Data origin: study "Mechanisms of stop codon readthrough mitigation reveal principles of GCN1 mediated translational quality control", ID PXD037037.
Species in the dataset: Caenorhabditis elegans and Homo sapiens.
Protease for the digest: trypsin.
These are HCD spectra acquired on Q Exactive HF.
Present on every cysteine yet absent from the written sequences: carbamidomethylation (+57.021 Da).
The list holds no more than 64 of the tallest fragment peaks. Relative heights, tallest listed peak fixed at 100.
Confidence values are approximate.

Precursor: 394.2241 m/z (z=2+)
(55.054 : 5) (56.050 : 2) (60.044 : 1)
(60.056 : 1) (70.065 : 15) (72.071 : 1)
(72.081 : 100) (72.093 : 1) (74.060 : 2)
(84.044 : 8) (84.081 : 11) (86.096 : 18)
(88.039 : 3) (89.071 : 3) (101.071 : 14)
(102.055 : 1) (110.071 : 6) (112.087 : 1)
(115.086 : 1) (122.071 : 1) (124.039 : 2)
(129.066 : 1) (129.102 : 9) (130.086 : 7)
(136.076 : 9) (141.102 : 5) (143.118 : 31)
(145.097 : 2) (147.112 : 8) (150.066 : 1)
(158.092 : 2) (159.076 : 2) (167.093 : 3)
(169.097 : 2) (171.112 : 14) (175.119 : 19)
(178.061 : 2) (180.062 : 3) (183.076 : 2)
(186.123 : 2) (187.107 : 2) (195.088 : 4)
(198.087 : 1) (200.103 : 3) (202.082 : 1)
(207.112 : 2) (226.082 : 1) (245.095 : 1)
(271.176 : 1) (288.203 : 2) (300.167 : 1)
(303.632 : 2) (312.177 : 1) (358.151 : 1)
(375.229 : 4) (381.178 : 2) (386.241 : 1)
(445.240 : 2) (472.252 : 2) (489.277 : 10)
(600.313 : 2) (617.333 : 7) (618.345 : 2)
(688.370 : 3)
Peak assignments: 175.119 -> y_1 | 288.203 -> y_2 | 489.277 -> y_4 | 617.333 -> y_5 | 688.370 -> y_6 | 171.112 -> b_2 | 158.092 -> y_1-NH3 | 472.252 -> y_4-NH3 | 600.313 -> y_5-NH3 | 300.167 -> y_5-H2O 2+ | 143.118 -> a_2 | 271.176 -> a_3 | 200.103 -> internal AQ | 202.082 -> internal NS | 60.044 -> imm S | 72.081 -> imm V | 84.044 -> imm Q-NH3 | 86.096 -> imm L/I | 101.071 -> imm Q | 112.087 -> imm R-NH3
Sequence: VAQNSIR (0.99)
Molecular formula: C32H58N12O11
Stretches of unproven order: N4-S5